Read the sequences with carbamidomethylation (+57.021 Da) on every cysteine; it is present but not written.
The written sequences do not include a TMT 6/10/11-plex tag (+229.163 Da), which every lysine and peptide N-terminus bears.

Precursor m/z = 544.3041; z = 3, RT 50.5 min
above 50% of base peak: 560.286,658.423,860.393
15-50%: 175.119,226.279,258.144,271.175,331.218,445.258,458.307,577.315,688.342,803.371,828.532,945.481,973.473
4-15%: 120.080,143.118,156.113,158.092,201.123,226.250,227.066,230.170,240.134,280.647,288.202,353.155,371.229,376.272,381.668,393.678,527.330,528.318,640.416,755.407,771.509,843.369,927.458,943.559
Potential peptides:
1. TNDQDGLISGILR, probability 99%
Chemical formula: C66[13C]4H120N19[15N]O24 | Monoisotopic mass: 1629.8889 Da | Precursor mass error: +1.0 ppm | Explained intensity: 82% | Protein's organism: Homo sapiens | Measured neutral mass: 1629.890 Da | Order taken from the database: I8-S9, G10-I11
Assignments: y_1-NH3 158.09; y_1 175.12; int IS 201.12; whole tag 230.17; int ISG-H2O 240.13; int ISG 258.14; y_2-NH3 271.18; y_2 288.20; b_1 331.22; int GLIS 371.23; b_2 445.26; y_4 458.31; y_5-H2O 527.33; y_5-NH3 528.32; b_3 560.29; y_6-H2O 640.42; y_6 658.42; b_4 688.34; y_7 771.51; b_5 803.37; y_8 828.53; b_6-NH3 843.37; b_6 860.39; y_9 943.56; a_7 945.48; b_7 973.47

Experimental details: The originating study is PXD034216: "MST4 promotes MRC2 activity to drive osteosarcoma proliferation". The biological material was derived from Homo sapiens. Conditions of this sample: strain: SaOS-2; material: osteosarcoma cells; tmt mix: MST4 overexpression and empty vector control, three replicates each. The enzyme used for digestion was trypsin. MS2 spectra: HCD, acquired on Orbitrap Fusion.